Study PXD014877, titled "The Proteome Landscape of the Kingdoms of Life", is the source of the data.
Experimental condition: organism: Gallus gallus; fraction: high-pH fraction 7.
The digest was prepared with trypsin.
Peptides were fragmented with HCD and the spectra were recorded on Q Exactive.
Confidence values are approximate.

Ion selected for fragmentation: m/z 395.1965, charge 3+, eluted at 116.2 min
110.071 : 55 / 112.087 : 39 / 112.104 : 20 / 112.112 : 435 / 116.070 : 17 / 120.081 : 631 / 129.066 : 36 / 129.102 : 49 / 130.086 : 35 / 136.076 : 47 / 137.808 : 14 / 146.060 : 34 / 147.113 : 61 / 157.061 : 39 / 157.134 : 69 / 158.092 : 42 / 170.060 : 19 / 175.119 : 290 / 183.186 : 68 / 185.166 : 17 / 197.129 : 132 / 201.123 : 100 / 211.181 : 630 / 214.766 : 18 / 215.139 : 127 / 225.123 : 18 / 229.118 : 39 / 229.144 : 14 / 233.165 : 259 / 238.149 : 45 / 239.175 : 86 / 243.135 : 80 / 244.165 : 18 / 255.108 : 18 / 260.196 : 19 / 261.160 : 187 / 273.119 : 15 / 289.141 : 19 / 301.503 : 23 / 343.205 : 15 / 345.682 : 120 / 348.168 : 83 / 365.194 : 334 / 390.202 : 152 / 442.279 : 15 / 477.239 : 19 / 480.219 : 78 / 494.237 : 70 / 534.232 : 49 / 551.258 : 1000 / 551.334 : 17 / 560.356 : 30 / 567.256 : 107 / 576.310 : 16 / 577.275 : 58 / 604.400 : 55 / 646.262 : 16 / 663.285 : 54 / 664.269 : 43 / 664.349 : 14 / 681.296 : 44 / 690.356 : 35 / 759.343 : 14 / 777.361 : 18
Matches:
- FLEINSDW(kyn)R (confidence 90%)
Molecular formula: C53H78N14O17
Explained intensity: 37%
Bonds covered: 7 of 8
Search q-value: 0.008
From protein: Mannosyltransferase (ALG12, F1P077)
Position in protein: 406-414
Protein's organism: Gallus gallus
Observed mass: 1182.568 Da
Order not shown by the fragments: F1-L2
Marked peaks: 112.087: immonium R-NH3, 120.081: immonium F, 158.092: y1-NH3, 175.119: y1, 233.165: a2, 261.160: b2, 348.168: y2-NH3, 365.194: y2, 390.202: b3, 480.219: y3, 567.256: y4, 663.285: y5-H2O, 664.269: y5-NH3, 681.296: y5, 777.361: y6-NH3